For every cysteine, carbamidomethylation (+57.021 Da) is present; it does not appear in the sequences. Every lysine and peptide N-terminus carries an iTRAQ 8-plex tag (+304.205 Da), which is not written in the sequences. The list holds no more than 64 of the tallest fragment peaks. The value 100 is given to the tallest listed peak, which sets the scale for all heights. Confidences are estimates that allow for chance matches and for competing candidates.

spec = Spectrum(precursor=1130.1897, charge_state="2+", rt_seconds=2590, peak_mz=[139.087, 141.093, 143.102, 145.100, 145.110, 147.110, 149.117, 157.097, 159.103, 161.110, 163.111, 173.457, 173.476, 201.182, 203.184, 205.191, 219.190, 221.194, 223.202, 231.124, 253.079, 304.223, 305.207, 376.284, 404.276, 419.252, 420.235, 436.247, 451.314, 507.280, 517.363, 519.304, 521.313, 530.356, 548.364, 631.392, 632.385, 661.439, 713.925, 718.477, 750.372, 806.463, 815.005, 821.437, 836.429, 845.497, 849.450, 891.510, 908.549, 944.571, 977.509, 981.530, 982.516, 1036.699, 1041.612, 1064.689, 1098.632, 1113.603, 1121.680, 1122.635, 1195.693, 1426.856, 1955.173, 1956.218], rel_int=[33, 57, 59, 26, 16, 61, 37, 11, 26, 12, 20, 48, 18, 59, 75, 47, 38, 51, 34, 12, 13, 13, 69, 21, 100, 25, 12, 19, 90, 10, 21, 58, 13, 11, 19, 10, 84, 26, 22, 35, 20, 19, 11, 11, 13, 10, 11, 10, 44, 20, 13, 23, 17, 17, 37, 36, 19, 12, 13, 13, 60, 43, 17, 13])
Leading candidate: VLDKPGPPEGPLK
How sure: near certain, 98%
Competing matches: none
Precursor mass error: -5.2 ppm | Matched intensity: 30% | Neutral mass: 2258.365 Da | Order not fixed by the main ion series: P8-E9, P11-L12
Ion assignments:
376.28,a1
404.28,b1
451.31,y1
517.36,b2
521.31,y7 2+
632.39,b3
661.44,y3
718.48,y4
944.57,y6
1041.61,y7
1064.69,b4
1098.63,y8
1121.68,p-NH3 2+
1195.69,y9

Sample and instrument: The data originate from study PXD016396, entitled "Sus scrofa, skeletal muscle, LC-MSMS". Sample organism: Sus scrofa domesticus. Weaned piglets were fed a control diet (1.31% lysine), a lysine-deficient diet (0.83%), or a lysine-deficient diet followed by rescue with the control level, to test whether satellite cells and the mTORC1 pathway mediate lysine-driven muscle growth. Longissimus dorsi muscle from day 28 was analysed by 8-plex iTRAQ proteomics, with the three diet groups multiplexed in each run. Conditions of this sample: run type: fraction series; strain: Duroc x Landrace x Large White crossbred; material: longissimus dorsi skeletal muscle; multiplexed diets: control (1.31% lysine), lysine deficiency (0.83% lysine), lysine rescue, pooled reference; fraction: 14. Peptides were generated by digestion with trypsin. Run on Orbitrap Fusion, fragmented with HCD.